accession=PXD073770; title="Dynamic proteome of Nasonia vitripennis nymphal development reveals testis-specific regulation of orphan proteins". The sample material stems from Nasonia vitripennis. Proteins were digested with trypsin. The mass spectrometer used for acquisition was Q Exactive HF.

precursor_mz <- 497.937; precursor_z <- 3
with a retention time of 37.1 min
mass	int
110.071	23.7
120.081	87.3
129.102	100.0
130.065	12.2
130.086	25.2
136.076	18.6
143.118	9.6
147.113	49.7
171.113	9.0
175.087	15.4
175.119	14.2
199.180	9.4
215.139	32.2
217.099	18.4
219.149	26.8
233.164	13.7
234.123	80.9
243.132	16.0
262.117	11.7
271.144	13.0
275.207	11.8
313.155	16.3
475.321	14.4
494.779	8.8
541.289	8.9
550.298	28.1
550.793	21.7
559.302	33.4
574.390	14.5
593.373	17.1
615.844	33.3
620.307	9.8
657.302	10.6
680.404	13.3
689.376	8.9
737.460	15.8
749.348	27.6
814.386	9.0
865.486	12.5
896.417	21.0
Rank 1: NFIENHYVSLKK (prob. 99%)
Molecular formula: C69H106N18O19
Calculated monoisotopic mass: 1490.7882 Da
Share of listed intensity explained: 64%
Backbone bonds with an ion: 9 of 11
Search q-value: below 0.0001
Source protein: NADH dehydrogenase [ubiquinone] 1 alpha subcomplex subunit 2 (100117608, A0A7M6UVE9)
Position in protein: 29-40
Organism: Nasonia vitripennis
Precursor neutral mass: 1490.789 Da
Order taken from the database: N5-H6, S9-L10
Fragment ions: 110.071: immonium H | 120.081: immonium F | 129.102: y(1)-H2O | 130.086: y(1)-NH3 | 136.076: immonium Y | 147.113: y(1) | 234.123: a(2) | 262.117: b(2) | 275.207: y(2) | 475.321: y(4) | 494.779: y(8)++ | 550.298: y(9)-H2O++ | 550.793: y(9)-NH3++ | 559.302: y(9)++ | 574.390: y(5) | 615.844: y(10)++ | 689.376: y(11)++ | 737.460: y(6)
Another precursor seems to contribute: IEGLSEGQSPIVHK (3+, m/z 498.60): 243.132: b(2) | 593.373: y(5) | 680.404: y(6) | 814.386: b(8) | 865.486: y(8)